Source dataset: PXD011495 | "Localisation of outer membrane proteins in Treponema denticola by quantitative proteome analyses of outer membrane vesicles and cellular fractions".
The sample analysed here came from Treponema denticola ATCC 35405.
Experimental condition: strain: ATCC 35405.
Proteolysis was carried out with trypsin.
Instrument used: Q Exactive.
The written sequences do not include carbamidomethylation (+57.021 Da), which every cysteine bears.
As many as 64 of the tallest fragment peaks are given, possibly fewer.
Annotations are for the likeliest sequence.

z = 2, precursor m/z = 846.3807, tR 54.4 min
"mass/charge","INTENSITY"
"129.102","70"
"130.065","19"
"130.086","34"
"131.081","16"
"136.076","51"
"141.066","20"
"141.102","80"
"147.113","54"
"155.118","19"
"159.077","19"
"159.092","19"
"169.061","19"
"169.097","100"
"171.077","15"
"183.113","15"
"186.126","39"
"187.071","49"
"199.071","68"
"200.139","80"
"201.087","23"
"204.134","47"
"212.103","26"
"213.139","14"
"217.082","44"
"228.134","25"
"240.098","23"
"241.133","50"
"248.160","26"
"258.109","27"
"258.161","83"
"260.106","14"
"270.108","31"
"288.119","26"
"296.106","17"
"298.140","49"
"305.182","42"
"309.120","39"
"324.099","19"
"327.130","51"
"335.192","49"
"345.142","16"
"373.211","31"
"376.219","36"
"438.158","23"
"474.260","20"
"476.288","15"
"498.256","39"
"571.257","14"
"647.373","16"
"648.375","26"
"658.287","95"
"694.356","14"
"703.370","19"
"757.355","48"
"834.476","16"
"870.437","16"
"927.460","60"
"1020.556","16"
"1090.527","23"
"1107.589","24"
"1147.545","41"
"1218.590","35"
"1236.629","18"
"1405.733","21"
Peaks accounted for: 147.113 y1+, 248.160 y2+, 335.192 y3+, 498.256 y4+, 658.287 y5+, 757.355 y6+, 870.437 y7+, 927.460 y8+, 1090.527 y9+, 1147.545 y10+, 1218.590 y11+, 187.071 b2+, 258.109 b3+, 345.142 b4+, 129.102 y1-H2O+, 130.086 y1-NH3+, 169.061 b2-H2O+, 240.098 b3-H2O+, 327.130 b4-H2O+, 159.077 a2+, 270.108 internal ASE-H2O, 288.119 internal ASE, 136.076 imm Y
First choice: EGASEAGYGLVCYSTK
Est. probability: 99%
Mods: only the fixed ones; Chemical formula: C72H110N18O27S; Explained intensity: 41%; Bonds covered: 14 of 15; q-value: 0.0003; Protein match: Lipoprotein (TDE_1557, Q73MF1); Species: Treponema denticola; Neutral mass: 1690.747 Da; Order taken from the database: E1-G2